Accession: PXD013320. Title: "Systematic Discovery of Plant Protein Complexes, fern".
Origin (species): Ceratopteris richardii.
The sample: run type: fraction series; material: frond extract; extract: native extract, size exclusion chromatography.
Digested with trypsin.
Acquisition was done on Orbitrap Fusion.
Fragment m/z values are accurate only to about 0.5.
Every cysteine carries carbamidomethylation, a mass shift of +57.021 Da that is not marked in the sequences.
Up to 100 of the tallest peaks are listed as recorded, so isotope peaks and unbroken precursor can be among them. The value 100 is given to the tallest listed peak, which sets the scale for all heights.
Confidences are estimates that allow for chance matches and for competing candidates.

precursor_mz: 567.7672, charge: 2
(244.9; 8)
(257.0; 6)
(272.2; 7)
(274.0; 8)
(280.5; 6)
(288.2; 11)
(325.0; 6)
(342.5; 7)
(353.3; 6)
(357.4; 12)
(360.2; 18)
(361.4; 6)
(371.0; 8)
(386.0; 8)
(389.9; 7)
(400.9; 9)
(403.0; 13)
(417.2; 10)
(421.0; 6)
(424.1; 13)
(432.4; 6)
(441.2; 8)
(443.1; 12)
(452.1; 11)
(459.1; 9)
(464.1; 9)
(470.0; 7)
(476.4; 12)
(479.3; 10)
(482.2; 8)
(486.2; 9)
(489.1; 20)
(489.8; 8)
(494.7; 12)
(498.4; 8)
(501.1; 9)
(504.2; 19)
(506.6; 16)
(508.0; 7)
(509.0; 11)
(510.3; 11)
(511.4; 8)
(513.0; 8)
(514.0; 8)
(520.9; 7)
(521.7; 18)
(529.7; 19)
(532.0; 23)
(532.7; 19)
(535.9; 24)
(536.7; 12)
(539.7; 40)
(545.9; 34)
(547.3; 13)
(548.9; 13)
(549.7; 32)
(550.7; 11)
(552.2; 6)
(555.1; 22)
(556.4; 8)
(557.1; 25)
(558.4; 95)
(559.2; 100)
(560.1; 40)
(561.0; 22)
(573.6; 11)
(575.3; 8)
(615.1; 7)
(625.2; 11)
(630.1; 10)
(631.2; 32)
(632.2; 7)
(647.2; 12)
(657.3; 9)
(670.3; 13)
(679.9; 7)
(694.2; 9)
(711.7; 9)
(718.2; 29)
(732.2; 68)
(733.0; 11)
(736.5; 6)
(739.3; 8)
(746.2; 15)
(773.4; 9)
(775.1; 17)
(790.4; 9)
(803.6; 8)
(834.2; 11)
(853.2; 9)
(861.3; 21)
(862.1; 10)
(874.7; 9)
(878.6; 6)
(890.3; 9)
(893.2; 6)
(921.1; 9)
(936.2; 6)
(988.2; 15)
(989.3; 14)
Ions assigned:
  360.2 y3 +NVK
  489.1 y4 +E
  280.5 y5 2+ +A
  631.2 y6 +A
  732.2 y7 +T
  861.3 y8 +E
  510.3 y10 2+ +SA
  274.0 b3 +DSA
  403.0 b4 +E
  504.2 b5 +T
  775.1 b8 +AAE
  988.2 b10 +NV
  557.1 b6-H2O
  558.4 precursor-H2O 2+
  632.2 y6 isotope
  733.0 y7 isotope
ID: DSAETAAENVK, confident
Calculated mass: 1133.5200 Da
Mass error: -0.2 ppm
Matched intensity: 27%
Bond coverage: 8 of 10
Source protein: Uncharacterized protein (KP509_35G028500, A0A8T2QGU6)
Location: 200-210
Species: Ceratopteris richardii
Measured neutral mass: 1133.520 Da
Order not fixed by the main ion series: S2-A3, N9-V10